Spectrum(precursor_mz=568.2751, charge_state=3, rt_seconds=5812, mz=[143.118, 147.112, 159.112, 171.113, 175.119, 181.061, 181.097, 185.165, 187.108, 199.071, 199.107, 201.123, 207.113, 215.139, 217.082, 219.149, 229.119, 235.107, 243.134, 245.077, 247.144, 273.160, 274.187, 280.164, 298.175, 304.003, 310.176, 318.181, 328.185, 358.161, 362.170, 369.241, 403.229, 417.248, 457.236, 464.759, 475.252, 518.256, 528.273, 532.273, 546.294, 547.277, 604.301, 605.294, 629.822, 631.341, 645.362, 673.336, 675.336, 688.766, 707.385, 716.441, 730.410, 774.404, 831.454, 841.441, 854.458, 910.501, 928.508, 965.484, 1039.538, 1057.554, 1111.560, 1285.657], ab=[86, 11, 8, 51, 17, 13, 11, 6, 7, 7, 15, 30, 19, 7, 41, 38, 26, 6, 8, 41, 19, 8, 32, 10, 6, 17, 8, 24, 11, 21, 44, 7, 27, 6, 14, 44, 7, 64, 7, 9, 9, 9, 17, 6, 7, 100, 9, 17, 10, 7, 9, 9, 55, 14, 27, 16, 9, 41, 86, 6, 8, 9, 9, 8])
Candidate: DELSFEQFHLFYK, 0.99
Modified residues: none
Elemental formula: C82H111N17O23
Calculated monoisotopic mass: 1701.8039 Da
Backbone bonds with an ion: 9 of 12
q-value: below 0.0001
From protein: 1-phosphatidylinositol 4,5-bisphosphate phosphodiesterase gamma (PLCG2, A0AAA9S613)
Protein positions: 250-262
Observed mass: 1701.803 Da
Ion assignments:
mz,ion
147.11,y(1)
310.18,y(2)
457.24,y(3)
707.39,y(5)
854.46,y(6)
1111.56,y(8)
629.82,y(9)++
673.34,y(10)++
245.08,b(2)
358.16,b(3)
965.48,y(7)-NH3
547.28,y(8)-H2O++
217.08,a(2)
Likely interfering peptide: AVFVDLEPTVIDEVR (3+), giving b(2) 171.11, y(1) 175.12, y(2) 274.19, b(3) 318.18, y(3) 403.23, b(4) 417.25, y(4) 518.26, b(5) 532.27, y(5) 631.34, b(6) 645.36, y(6) 730.41, b(7) 774.40, y(7) 831.45, y(8) 928.51, y(9) 1057.55, y(11) 1285.66

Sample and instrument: Source species: Bos taurus. Recorded for this sample: material: testes parenchyma. Cleaved with trypsin. Fragmentation was carried out by HCD, with Q Exactive as the instrument.